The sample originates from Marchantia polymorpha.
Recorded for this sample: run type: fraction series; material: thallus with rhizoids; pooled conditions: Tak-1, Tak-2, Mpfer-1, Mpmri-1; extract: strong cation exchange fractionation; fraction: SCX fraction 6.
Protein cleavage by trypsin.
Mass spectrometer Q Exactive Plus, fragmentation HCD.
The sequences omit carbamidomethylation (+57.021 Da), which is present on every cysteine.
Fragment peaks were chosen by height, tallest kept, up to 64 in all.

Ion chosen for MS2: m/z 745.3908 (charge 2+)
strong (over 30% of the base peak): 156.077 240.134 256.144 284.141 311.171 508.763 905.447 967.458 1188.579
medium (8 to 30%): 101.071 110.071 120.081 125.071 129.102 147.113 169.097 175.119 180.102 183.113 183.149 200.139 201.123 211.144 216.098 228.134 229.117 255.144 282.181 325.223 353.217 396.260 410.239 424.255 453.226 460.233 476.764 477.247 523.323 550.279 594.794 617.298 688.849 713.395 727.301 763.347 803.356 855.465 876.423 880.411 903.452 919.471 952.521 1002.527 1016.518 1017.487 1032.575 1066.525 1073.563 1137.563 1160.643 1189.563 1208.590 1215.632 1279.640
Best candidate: LPAAAVGDMVM(ox)ATVK (about even, 55%); alternatively LPAAAVGDM(ox)VMATVK (about even, 45%)
Observed mass: 1488.767 Da
Peak annotations, assuming the first: y1 147.113, y9 967.458, y10 1066.525, y11 1137.563, y12 1208.590, y13 1279.640, y14++ 688.849, b2 211.144, b3 282.181, b4 353.217, b5 424.255, b6 523.323, y1-H2O 129.102, y10-CH4SO 1002.527, y11-CH4SO 1073.563, y13-CH4SO 1215.632, a2 183.149, a4 325.223, a5 396.260, p-CH4SO++ 713.395, AVG internal 228.134, PAA internal 240.134, PAAA internal 311.171, PAAAV internal 410.239